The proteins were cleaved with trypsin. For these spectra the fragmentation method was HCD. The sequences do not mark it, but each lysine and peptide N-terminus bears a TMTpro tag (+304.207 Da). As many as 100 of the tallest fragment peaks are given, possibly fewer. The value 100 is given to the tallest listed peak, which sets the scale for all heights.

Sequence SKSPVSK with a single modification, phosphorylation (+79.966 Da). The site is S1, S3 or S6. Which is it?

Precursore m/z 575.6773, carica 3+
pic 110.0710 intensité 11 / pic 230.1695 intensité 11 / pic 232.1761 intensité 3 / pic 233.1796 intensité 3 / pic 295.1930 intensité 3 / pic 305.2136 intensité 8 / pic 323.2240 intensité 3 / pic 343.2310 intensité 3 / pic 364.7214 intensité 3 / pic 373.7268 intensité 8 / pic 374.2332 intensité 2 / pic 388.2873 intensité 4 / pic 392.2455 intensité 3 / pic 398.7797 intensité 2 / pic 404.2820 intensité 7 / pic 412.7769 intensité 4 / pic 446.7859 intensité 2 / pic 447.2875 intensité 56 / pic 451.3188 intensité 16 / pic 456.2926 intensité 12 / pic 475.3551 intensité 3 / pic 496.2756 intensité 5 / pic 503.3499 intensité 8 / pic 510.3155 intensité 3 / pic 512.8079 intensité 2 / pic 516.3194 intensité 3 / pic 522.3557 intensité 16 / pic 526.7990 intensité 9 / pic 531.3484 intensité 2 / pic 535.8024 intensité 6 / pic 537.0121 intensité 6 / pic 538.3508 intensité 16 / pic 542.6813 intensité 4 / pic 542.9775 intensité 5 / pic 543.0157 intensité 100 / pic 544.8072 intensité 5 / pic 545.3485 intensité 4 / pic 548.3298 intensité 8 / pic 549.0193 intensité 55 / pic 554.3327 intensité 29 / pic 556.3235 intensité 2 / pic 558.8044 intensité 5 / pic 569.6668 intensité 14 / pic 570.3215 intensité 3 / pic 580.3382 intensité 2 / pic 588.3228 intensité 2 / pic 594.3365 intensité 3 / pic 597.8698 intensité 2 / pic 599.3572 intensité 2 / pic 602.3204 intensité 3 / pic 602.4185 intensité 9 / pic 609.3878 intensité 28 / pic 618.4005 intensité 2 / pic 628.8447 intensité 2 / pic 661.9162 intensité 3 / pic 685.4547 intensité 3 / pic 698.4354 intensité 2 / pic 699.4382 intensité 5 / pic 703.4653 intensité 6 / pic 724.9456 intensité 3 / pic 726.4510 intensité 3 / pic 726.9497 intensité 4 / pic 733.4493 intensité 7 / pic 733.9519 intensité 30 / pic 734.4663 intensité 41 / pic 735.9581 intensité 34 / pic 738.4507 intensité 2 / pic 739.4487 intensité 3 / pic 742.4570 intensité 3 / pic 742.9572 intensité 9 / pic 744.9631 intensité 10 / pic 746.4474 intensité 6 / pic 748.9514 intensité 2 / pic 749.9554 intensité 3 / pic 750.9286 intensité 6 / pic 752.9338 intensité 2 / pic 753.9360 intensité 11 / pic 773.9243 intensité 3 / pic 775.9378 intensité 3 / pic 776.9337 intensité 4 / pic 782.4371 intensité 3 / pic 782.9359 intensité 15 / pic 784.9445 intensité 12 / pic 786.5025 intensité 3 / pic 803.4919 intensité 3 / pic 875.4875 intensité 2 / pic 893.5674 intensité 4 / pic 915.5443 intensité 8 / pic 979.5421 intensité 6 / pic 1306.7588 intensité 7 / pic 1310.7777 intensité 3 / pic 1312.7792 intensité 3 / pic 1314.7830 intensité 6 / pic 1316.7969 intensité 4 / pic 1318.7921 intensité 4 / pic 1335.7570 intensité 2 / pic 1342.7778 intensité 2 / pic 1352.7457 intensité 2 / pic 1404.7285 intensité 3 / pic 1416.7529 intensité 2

Ion(s) b1 at 392.2455 and b2^2+ at 412.7769: match for S3, no match for S1. Modification at S3 explains y2 at 538.3508, b4^2+ at 544.8072 and y4 at 734.4663; modification at S6 does not. site: S3 | peptide: SKS[Phospho]PVSK.

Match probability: 0.99
Peak assignments: 451.32 (y1); 538.35 (y2); 734.47 (y4); 392.25 (b1); 412.78 (b2^2+); 496.28 (b3^2+); 544.81 (b4^2+); 594.34 (b5^2+); 803.49 (y5-H3PO4); 618.40 (y6-H3PO4^2+); 893.57 (b3-H3PO4); 447.29 (b3-H3PO4^2+); 535.80 (b4-H2O^2+); 545.35 (b5-H3PO4^2+); 628.84 (b6-H2O^2+); 543.02 (parent-H3PO4^3+); 569.67 (parent-H2O^3+); 305.21 (cleaved tag)